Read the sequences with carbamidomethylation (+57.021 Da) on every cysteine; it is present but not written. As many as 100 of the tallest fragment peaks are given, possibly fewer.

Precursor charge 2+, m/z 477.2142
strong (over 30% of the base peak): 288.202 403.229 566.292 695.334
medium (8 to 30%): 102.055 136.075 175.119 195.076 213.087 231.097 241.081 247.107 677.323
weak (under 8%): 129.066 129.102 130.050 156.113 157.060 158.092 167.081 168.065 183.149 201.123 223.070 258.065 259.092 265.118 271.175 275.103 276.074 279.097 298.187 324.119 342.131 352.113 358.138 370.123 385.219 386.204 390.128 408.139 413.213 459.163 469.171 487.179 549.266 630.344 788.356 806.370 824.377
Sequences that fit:
#1 EEEYDIR (confidence 99%)
Mods: none; Formula: C40H60N10O17; Error: +0.1 ppm; Explained intensity: 78%; Bond coverage: 6 of 6; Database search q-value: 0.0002; Residues whose order the peaks leave open: none
Explained peaks:
102.055  a1
136.075  immonium Y
158.092  y1-NH3
175.119  y1
231.097  a2
241.081  b2-H2O
259.092  b2
271.175  y2-NH3
279.097  int(YD)
288.202  y2
370.123  b3-H2O
385.219  y3-H2O
386.204  y3-NH3
390.128  int(EYD-H2O)
403.229  y3
408.139  int(EYD)
549.266  y4-NH3
566.292  y4
677.323  y5-H2O
695.334  y5
806.370  y6-H2O
824.377  y6

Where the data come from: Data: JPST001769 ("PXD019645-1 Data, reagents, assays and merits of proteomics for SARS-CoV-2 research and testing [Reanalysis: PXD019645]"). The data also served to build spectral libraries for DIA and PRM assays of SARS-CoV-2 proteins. The digestion used trypsin. MS instrument: Orbitrap Fusion Lumos.